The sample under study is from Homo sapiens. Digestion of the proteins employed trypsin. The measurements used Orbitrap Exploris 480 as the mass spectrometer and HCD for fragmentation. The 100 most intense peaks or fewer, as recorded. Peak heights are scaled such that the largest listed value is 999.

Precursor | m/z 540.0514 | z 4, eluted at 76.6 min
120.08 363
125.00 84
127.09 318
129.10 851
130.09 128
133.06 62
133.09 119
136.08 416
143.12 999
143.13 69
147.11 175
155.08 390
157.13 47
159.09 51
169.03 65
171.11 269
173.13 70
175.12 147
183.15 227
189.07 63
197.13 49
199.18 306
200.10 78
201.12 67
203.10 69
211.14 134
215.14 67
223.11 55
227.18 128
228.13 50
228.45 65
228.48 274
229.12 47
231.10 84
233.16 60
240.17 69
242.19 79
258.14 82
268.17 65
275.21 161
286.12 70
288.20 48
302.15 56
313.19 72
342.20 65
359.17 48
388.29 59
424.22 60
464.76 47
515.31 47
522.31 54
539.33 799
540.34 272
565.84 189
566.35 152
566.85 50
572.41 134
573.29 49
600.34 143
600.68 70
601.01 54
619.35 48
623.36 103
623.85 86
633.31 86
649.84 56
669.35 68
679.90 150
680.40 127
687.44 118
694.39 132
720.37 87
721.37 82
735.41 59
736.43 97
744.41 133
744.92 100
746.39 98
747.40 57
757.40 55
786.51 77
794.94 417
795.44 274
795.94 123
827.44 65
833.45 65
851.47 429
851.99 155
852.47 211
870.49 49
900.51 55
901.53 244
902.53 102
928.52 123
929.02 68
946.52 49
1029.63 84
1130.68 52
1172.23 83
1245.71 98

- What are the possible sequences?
  GLMGPLTELDTKDVDALLKK
ID confidence: almost certain

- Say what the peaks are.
  143.12: a2, 129.10: y1-H2O, 851.47: y15^2, 794.94: y14^2, 795.44: y14^2 isotope, 171.11: b2, 901.53: y8, 565.84: y10^2, 147.11: y1, 275.21: y2, 566.35: y10^2 isotope, 679.90: y12^2, 600.34: y16^3, 572.41: y5, 744.41: y13^2, 130.09: y1-NH3, 680.40: y12^2 isotope, 795.94: y14^2 2nd isotope, 928.52: y17^2, 687.44: y6, 623.36: y11^2, 902.53: y8 isotope, 744.92: y13^2 isotope, 1245.71: y11, 623.85: y11^2 isotope, 1029.63: y9, 786.51: y7, 286.12: internal MGP, 929.02: y17^2 isotope, 669.35: internal PLTELD, 268.17: internal GPL, 388.29: y3, 735.41: y13-H2O^2, 302.15: b3, 1130.68: y10, 566.85: y10^2 2nd isotope, 619.35: y17^3, 359.17: b4, 515.31: y9^2, 464.76: y17^4